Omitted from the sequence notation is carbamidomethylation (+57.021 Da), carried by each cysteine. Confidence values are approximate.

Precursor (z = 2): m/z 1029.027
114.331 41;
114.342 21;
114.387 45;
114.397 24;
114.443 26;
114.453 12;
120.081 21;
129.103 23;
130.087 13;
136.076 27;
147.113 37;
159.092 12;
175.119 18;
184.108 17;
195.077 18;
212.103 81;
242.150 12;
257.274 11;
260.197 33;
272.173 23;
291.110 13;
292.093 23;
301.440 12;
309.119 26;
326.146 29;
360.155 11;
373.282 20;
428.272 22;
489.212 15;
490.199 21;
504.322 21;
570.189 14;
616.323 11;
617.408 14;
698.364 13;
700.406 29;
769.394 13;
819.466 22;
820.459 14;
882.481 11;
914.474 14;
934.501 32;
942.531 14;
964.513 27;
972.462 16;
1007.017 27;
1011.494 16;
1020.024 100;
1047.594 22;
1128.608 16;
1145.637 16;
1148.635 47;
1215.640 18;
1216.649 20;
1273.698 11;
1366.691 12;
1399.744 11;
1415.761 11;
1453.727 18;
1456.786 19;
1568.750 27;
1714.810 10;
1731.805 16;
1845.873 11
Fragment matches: {"y1+ +R": 175.119, "y2+ +P": 272.173, "y3+ +R": 428.272, "y10+": 1145.637, "y11+ +Q": 1273.698, "y13+ +AA": 1415.761, "y17++": 964.513, "y6-NH3+": 698.364, "y7-NH3+": 769.394, "y8-NH3+": 882.481, "y10-NH3+": 1128.608, "b3-H2O+": 360.155, "precursor-H2O++": 1020.024, "imm F": 120.081, "imm Y": 136.076}
Call: ETFYTAAQFVLATGERPR, probability 0.90
Modified residues: none
Calculated monoisotopic mass: 2056.0378 Da
Intensity explained: 24%
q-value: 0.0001
From protein: thioredoxin-disulfide reductase (NADPH) (txnrd3, A0A8M1PCD1)
Neutral mass: 2056.039 Da
Order not shown by the fragments: T2-T5, F9-E15

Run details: The sample was obtained from Danio rerio. The sample: material: gastrointestinal tract. Enzyme: trypsin. Recorded with HCD fragmentation (instrument: Q Exactive HF).